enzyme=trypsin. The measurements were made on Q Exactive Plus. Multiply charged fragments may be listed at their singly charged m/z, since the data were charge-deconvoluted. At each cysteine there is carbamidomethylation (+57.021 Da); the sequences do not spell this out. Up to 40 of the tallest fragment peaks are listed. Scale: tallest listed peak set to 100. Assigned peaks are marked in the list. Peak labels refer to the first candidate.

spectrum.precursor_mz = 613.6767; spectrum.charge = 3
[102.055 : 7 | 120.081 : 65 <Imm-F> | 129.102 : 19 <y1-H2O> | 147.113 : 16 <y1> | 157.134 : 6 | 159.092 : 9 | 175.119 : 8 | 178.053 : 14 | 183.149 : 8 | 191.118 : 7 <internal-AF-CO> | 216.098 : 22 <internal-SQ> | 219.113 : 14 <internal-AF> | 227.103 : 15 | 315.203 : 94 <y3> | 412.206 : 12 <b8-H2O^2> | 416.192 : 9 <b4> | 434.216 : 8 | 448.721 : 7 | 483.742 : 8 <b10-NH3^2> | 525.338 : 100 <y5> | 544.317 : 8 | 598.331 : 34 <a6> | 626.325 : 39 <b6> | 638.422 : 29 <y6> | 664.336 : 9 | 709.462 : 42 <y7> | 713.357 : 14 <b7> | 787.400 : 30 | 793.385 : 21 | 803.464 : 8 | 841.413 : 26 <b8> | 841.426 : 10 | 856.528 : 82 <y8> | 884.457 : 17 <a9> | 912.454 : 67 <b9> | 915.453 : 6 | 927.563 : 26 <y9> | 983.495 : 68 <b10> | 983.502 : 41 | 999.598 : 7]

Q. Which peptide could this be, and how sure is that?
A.
  SGRDPISQAAFALPLPAK	very high

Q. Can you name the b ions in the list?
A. b4, b6, b7, b8, b9 and b10.